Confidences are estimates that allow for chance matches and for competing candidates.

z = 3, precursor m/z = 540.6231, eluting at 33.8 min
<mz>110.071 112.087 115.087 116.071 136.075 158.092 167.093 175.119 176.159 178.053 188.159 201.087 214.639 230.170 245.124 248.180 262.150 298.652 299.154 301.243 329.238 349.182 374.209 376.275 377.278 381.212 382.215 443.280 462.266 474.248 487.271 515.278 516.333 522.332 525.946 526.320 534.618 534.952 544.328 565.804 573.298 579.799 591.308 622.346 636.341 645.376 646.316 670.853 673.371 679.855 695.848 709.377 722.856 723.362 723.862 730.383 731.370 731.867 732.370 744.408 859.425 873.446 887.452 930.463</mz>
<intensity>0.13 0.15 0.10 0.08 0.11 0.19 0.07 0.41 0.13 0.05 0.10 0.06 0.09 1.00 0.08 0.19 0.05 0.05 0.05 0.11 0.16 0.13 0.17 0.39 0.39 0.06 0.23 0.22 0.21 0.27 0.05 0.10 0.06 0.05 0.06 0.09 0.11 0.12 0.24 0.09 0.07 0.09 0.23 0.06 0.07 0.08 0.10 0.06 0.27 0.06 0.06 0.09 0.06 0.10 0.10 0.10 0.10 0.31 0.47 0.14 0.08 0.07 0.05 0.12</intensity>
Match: (+229.16)-VNTEAERELSSR (prob. 0.99)
Modifications: a TMT 6/10/11-plex tag on the N-terminus | Share of listed intensity explained: 58% | Bonds covered: 11 of 11 | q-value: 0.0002 | Measured neutral mass: 1618.847 Da | Residues the ladder does not order: none
What each peak is:
mz,ion
112.087,imm(R-NH3)
158.092,y1-NH3
175.119,y1
201.087,internal-EA
230.170,whole tag
245.124,y2-NH3
262.150,y2
301.243,a1
329.238,b1
349.182,y3
374.209,y6 2+
443.280,b2
462.266,y4
474.248,y8 2+
515.278,b7 2+
516.333,a3
526.320,b3-H2O
534.618,prec-H2O 3+
534.952,prec-H2O 3+ isotope
544.328,b3
573.298,y5-H2O
579.799,b8 2+
591.308,y5
636.341,b9 2+
645.376,a4
646.316,y11 2+
670.853,b10-H2O 2+
673.371,b4
679.855,b10 2+
730.383,y6-NH3
744.408,b5
859.425,y7-NH3
873.446,b6
930.463,y8-NH3

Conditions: Digested with trypsin.